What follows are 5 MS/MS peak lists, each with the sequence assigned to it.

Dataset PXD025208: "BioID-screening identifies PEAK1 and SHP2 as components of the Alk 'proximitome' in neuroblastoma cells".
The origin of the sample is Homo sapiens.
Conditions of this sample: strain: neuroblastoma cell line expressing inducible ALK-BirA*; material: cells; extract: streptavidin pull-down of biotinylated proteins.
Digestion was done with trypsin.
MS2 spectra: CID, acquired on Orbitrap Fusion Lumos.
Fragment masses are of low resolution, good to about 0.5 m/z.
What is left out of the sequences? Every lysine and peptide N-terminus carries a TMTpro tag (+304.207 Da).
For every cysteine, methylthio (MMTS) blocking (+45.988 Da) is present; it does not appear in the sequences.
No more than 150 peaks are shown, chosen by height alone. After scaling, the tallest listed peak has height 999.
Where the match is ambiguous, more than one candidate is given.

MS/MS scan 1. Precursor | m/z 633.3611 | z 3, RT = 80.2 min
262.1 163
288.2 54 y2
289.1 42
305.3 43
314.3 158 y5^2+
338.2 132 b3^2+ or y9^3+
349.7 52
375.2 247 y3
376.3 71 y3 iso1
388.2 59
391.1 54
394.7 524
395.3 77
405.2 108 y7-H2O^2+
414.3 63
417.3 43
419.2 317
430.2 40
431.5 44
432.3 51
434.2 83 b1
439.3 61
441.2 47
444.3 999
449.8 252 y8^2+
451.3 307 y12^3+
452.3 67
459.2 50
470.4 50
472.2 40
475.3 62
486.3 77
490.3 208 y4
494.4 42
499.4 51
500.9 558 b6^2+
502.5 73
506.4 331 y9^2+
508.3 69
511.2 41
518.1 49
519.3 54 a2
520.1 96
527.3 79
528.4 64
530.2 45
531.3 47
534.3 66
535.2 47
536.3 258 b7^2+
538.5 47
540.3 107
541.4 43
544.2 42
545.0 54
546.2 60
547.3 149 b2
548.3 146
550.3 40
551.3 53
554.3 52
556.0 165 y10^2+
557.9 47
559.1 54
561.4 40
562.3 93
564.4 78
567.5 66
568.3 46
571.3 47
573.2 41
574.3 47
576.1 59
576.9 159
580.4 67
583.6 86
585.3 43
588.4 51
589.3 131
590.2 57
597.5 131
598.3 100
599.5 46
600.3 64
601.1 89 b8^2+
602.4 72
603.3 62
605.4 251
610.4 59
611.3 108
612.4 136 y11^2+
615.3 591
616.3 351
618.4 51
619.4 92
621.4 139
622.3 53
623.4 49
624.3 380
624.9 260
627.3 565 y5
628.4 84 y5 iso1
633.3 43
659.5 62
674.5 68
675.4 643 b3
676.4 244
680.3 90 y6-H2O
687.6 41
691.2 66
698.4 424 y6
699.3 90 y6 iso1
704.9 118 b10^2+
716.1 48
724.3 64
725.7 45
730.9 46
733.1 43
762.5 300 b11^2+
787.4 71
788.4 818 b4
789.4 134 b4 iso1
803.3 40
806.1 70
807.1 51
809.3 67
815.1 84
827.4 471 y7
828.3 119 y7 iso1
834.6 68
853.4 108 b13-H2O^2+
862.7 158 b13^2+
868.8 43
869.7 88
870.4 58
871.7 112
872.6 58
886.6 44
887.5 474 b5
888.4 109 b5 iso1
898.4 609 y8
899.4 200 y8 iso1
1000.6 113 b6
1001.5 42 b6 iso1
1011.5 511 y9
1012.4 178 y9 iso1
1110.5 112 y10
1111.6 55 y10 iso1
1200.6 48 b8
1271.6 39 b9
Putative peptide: ELQLVLAEAHDSLR
Match probability: 0.99
Not ruled out: none in contention

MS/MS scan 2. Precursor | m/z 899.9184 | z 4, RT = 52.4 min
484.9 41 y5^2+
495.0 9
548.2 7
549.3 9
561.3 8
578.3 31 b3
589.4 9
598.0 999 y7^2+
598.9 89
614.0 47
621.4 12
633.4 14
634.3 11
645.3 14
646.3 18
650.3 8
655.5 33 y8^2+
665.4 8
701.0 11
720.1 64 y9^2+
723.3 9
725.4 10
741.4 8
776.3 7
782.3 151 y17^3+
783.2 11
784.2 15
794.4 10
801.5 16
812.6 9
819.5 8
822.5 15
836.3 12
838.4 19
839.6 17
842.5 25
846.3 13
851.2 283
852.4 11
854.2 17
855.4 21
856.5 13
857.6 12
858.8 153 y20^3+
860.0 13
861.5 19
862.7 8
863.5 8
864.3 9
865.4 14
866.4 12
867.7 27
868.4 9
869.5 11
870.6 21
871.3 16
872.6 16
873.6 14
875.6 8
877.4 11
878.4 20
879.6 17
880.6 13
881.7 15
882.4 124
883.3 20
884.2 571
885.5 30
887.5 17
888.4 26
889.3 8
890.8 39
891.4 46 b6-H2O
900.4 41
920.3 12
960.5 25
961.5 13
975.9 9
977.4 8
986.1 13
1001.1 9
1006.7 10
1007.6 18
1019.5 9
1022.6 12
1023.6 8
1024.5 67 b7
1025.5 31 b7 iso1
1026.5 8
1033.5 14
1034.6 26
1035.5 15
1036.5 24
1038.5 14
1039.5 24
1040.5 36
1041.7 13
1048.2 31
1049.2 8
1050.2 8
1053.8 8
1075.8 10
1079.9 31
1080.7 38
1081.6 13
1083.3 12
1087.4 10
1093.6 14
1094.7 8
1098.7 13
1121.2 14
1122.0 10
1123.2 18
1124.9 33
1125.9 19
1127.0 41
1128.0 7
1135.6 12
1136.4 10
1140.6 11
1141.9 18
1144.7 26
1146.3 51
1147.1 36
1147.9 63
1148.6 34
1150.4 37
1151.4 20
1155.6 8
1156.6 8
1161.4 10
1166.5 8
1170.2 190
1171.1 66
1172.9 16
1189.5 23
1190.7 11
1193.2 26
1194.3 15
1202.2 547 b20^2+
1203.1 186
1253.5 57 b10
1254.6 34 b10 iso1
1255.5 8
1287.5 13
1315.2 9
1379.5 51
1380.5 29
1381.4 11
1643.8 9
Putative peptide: GTDM(ox)LADGGDGGEFDREDEDPEYKPTR
Match probability: 0.95
Not ruled out: none in contention

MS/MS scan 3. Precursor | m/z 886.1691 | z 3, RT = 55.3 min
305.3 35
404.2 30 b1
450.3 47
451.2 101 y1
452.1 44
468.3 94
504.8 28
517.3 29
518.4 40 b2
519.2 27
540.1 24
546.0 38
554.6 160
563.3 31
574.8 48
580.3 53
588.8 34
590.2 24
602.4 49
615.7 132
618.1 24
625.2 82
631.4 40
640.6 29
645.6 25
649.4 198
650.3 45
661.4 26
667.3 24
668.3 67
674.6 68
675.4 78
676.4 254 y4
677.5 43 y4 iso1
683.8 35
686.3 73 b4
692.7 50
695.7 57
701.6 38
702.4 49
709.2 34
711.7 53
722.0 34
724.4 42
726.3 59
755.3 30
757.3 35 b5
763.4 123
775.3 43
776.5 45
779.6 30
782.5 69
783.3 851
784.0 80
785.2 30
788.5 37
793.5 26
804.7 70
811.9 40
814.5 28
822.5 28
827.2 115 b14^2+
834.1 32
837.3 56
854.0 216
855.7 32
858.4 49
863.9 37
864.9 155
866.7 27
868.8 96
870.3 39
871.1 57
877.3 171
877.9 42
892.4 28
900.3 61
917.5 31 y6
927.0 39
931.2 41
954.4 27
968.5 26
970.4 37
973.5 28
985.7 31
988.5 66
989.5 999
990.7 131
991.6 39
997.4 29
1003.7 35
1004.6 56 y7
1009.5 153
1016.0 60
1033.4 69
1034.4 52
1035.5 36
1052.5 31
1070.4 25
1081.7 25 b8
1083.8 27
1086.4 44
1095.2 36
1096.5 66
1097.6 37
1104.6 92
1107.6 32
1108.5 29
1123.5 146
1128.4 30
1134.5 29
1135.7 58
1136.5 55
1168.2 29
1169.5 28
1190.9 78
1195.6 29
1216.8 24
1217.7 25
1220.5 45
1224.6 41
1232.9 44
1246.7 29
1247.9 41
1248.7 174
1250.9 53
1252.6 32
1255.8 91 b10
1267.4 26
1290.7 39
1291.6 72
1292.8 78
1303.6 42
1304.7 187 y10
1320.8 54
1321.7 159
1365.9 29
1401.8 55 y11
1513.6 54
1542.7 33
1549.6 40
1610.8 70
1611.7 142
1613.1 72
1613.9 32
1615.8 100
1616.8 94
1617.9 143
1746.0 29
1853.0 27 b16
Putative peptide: VNPAAQPVSSPAQTSLQPGAK
Match probability: 0.90
Not ruled out: none in contention

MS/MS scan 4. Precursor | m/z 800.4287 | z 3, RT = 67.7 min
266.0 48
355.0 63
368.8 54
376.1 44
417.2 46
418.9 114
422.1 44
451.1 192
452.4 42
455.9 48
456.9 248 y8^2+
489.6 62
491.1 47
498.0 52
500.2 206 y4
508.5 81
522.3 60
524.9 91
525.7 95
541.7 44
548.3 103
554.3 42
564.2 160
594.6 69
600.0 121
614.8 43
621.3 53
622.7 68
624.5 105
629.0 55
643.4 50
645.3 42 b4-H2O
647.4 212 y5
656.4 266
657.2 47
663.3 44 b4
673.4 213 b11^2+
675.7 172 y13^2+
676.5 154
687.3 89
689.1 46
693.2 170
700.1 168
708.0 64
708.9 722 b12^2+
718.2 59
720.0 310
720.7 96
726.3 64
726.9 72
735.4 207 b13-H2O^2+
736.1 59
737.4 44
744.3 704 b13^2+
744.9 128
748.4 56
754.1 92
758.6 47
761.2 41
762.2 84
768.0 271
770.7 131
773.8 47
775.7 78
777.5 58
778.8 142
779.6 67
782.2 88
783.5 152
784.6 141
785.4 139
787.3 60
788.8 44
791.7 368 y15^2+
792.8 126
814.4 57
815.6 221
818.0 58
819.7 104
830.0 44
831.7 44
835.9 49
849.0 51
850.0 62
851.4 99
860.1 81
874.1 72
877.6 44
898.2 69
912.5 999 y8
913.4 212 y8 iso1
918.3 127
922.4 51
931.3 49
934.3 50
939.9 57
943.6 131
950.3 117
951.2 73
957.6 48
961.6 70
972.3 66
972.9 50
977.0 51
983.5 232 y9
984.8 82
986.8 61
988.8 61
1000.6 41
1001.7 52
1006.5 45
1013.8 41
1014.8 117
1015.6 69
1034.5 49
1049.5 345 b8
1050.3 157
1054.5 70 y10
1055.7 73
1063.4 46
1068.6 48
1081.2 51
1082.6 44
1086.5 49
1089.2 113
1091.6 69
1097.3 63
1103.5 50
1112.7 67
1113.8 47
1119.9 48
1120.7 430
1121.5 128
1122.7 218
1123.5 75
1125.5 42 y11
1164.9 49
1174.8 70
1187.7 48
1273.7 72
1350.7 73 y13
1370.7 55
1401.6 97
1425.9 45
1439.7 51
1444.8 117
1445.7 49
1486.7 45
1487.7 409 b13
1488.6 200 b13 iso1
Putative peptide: SVATGPMTPQAAAPPAFPEVR
Match probability: 0.99
Not ruled out: none in contention

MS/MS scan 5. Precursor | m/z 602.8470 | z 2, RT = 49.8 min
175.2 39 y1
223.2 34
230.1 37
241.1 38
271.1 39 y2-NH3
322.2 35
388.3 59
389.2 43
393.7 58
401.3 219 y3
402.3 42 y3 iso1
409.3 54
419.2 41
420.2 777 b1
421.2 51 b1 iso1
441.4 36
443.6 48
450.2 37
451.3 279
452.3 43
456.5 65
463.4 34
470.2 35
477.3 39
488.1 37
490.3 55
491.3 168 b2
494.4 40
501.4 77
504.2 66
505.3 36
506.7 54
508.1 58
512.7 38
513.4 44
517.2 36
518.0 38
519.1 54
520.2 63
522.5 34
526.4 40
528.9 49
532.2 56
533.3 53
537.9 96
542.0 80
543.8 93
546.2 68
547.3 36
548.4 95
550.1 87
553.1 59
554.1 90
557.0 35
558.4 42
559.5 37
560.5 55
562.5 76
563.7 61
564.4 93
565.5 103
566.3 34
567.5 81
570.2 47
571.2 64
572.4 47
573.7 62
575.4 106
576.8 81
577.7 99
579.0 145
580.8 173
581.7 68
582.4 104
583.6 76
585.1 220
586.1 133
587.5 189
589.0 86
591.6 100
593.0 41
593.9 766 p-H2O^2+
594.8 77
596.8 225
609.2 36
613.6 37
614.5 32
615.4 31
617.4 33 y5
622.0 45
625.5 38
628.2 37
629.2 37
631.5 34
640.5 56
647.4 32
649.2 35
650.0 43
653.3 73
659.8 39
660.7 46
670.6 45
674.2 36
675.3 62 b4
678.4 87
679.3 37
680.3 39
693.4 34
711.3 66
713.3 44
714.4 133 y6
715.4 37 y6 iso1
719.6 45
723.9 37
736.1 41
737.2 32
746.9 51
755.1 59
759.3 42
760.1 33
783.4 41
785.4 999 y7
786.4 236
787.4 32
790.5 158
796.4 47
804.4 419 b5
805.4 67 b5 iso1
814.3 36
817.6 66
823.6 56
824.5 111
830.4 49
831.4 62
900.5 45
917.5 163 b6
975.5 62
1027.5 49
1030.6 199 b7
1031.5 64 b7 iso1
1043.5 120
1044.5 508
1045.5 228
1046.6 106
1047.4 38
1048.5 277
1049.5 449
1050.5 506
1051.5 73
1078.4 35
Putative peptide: DAPSELLR
Match probability: 0.98
Not ruled out: none in contention